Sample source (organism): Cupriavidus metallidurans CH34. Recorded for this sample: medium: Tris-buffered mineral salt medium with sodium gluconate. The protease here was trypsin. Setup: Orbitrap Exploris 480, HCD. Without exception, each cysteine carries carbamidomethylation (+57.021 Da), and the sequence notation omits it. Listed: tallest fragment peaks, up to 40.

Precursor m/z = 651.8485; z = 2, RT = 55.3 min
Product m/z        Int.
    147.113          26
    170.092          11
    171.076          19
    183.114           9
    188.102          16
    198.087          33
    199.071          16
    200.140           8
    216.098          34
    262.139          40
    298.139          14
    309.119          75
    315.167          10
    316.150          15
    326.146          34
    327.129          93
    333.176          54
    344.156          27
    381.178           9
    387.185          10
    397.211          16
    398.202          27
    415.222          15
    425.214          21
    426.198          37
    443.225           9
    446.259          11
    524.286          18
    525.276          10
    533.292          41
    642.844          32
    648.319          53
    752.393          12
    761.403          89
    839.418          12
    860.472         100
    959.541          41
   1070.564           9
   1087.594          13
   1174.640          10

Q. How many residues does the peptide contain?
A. The peptide is 12 residues long.

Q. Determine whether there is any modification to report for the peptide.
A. No, none.

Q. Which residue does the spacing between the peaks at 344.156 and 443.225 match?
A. A difference of 99.069 is observed; it matches valine (V), residue mass 99.068.

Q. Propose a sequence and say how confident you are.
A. QSQVVIDSIADK
Confidence in the match: secure

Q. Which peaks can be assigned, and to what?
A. y1 147.113, a2 188.102, b2-H2O 198.087, b2-NH3 199.071, b2 216.098, y2 262.139, y3-H2O 315.167, y3-NH3 316.150, b3-H2O 326.146, b3-NH3 327.129, y3 333.176, b3 344.156, int. DSIA 387.185, b4-H2O 425.214, b4-NH3 426.198, b4 443.225, y4 446.259, b5-H2O 524.286, y5 533.292, prec-H2O^2 642.844, y6 648.319, b7-H2O 752.393, y7 761.403, b8-H2O 839.418, y8 860.472, y9 959.541, y10-NH3 1070.564, y10 1087.594, y11 1174.640